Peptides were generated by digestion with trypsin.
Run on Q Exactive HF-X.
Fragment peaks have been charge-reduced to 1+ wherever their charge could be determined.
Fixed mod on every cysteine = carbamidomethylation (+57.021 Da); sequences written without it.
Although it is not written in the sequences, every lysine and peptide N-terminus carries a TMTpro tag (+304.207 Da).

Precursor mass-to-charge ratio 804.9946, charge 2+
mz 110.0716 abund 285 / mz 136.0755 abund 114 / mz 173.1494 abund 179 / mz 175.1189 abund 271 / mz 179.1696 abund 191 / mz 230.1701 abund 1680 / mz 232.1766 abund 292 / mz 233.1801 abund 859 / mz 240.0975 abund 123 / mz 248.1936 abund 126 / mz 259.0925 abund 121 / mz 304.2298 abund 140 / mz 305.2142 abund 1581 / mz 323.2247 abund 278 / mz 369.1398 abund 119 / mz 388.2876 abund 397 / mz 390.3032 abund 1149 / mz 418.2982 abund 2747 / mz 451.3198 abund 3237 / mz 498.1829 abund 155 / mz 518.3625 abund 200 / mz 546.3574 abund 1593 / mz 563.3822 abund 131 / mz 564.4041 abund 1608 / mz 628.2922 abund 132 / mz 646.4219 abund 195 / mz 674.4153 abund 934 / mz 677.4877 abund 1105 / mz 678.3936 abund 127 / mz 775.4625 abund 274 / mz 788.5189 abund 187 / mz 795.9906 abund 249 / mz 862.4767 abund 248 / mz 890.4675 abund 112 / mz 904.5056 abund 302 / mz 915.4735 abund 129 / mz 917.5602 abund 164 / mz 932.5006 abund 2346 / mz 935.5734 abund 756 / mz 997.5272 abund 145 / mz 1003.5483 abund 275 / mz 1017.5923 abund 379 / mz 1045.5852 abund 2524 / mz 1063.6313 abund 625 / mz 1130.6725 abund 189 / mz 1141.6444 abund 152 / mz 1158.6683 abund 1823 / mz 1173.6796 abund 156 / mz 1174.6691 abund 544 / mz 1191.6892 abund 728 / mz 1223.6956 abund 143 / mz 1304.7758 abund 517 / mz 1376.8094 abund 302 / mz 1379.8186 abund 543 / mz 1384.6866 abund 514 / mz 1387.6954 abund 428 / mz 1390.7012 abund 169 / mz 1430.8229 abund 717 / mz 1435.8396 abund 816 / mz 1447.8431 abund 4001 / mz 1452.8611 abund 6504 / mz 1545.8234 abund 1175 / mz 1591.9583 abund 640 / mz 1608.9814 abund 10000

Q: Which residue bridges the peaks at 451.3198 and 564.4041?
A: With a residue mass of 113.0841, leucine or isoleucine (L/I) matches the gap of 113.0843.

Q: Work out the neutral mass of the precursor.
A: 1607.975 Da, calculated as (m/z − 1.00728) × 2.

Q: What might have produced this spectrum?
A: LQQEELLK
Reliability: confident, 99%

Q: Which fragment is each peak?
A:
* 305.2142 = intact tag
* 390.3032 = a1
* 418.2982 = b1
* 451.3198 = y1
* 518.3625 = a2
* 546.3574 = b2
* 564.4041 = y2
* 646.4219 = a3
* 674.4153 = b3
* 677.4877 = y3
* 788.5189 = y4-H2O
* 795.9906 = precursor-H2O^2+
* 904.5056 = a5
* 915.4735 = b5-NH3
* 917.5602 = y5-H2O
* 932.5006 = b5
* 935.5734 = y5
* 1017.5923 = a6
* 1045.5852 = b6
* 1063.6313 = y6
* 1130.6725 = a7
* 1141.6444 = b7-NH3
* 1158.6683 = b7
* 1173.6796 = y7-H2O
* 1174.6691 = y7-NH3
* 1191.6892 = y7
* 1608.9814 = precursor

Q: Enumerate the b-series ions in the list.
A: b1, b2, b3, b5, b6 and b7.

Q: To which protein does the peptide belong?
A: Kinectin isoform X1 (KTN1, A0A9F2NVD8), residues 469 to 476.

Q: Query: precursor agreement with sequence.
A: The error is +0.2 ppm, given a calculated m/z of 804.9945.